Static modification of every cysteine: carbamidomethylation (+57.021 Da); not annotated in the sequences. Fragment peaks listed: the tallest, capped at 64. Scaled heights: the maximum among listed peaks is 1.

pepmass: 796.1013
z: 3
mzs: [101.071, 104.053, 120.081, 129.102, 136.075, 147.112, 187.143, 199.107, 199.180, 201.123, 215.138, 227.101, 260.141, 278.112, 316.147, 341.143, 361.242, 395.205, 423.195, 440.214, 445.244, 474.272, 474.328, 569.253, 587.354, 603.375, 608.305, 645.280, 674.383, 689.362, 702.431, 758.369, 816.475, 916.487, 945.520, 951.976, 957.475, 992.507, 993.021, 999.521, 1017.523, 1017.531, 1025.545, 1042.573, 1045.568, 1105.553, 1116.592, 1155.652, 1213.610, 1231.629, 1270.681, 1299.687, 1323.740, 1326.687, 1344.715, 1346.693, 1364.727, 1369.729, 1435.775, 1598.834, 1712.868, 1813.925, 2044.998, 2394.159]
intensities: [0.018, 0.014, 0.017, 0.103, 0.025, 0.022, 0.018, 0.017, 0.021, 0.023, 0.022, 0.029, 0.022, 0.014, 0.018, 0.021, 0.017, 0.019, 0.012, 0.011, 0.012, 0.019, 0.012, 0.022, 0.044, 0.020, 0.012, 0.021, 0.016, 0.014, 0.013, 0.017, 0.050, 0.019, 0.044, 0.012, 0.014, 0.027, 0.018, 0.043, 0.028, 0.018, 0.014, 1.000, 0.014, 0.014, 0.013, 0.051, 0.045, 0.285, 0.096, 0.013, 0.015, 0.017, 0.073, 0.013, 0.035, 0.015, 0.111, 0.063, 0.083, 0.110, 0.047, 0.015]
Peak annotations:
147.112 → y1 +K
361.242 → y3 +TL
474.328 → y4 +I
603.375 → y5 +E
702.431 → y6 +V
816.475 → y7 +N
945.520 → y8 +E
1042.573 → y9 +P
1155.652 → y10 +I
1270.681 → y11 +D
1598.834 → y14 +QTV
260.141 → b2 +MK
474.272 → b4 +TI
587.354 → b5 +L
674.383 → b6 +S
916.487 → b8 +NQ
1017.531 → b9 +T
1116.592 → b10 +V
1231.629 → b11 +D
1344.715 → b12 +I
129.102 → y1-18
1025.545 → y9-17
999.521 → b9-18
1213.610 → b11-18
1326.687 → b12-18
187.143 → internal TI-28
199.107 → internal PE-28
201.123 → internal LS
215.138 → internal TI
227.101 → internal PE
316.147 → internal TVD
341.143 → internal PEN
440.214 → internal PENV
569.253 → internal PENVE
101.071 → immonium Q
104.053 → immonium M
Likeliest peptide: MKTILSNQTVDIPENVEITLK, secure
Modifications: none
Intensity explained: 75%
Residues whose order the peaks leave open: M1-K2, T3-I4, T19-L20

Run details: Organisms in this study: Homo sapiens and Mus musculus. Sample conditions: method: HCD, Orbitrap MS/MS peak list (MaxQuant). Protein cleavage by trypsin. Fragments with a clear isotope pattern were recalculated as singly charged ions.